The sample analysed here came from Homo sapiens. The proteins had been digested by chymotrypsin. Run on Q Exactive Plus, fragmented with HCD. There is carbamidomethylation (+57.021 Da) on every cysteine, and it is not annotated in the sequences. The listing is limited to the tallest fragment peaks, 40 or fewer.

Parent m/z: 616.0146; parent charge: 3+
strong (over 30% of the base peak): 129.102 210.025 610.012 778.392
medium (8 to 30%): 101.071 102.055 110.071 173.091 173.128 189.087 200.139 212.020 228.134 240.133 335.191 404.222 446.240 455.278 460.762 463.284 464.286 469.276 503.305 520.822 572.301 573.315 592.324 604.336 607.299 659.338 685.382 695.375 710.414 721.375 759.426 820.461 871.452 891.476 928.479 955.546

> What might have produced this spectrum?
  EAKKATVNLLGEEKKST [99%]

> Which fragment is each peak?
{"a1+": 102.055, "a2+": 173.091, "y2-H2O+": 189.087, "internal AK": 200.139, "internal NL": 228.134, "y3+": 335.191, "y8++": 446.240, "y4+": 463.284, "b9-H2O++": 469.276, "y5+": 592.324, "precursor-H2O+++": 610.012, "y13++": 695.375, "b7-H2O+": 710.414, "y6+": 721.375, "y14++": 759.426, "y7+": 778.392, "b15++": 820.461, "y8+": 891.476, "b9+": 955.546}

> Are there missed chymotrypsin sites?
Cleavage did not occur after L9 and L10; the total is 2.

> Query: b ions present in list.
b9 and b15.

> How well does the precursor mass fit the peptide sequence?
Taking 616.0142 as the calculated m/z, the error equals +0.7 ppm.

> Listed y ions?
y3, y4, y5, y6, y7, y8, y13 and y14.